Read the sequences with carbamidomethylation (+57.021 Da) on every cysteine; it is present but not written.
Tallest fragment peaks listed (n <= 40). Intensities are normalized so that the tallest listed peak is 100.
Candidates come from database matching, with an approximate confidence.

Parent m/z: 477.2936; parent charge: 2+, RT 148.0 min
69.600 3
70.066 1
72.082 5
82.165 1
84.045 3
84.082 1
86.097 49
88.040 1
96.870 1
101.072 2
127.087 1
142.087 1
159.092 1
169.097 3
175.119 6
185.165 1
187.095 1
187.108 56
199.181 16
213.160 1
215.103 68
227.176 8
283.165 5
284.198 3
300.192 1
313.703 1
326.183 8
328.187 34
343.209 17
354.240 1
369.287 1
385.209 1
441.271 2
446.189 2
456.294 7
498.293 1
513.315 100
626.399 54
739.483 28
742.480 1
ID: DVLLGLPAR, 99%
Theoretical neutral mass: 952.5706 Da
Cleavages seen: 6 of 8
Neutral mass: 952.573 Da
Order not fixed by the main ion series: D1-V2, P7-A8
Interpreted peaks:
69.600 3 ?
70.066 1 imm. P
72.082 5 imm. V
82.165 1 ?
84.045 3 ?
84.082 1 ?
86.097 49 imm. L/I
88.040 1 a1
96.870 1 ?
101.072 2 ?
127.087 1 ?
142.087 1 ?
159.092 1 ?
169.097 3 internal PA
175.119 6 y1
185.165 1 internal VL-CO
187.095 1 ?
187.108 56 a2
199.181 16 internal LL-CO
213.160 1 internal VL
215.103 68 b2
227.176 8 internal LL
283.165 5 ?
284.198 3 internal LLG
300.192 1 a3
313.703 1 y6 2+
326.183 8 y3-NH3
328.187 34 b3
343.209 17 y3
354.240 1 ?
369.287 1 ?
385.209 1 ?
441.271 2 b4
446.189 2 ?
456.294 7 y4
498.293 1 b5
513.315 100 y5
626.399 54 y6
739.483 28 y7
742.480 1 ?

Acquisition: Recorded for this sample: organism: Synechococcus; treatment: cyanophage infection. The proteins underwent trypsin digestion. Instrument = Q Exactive; fragmentation = HCD.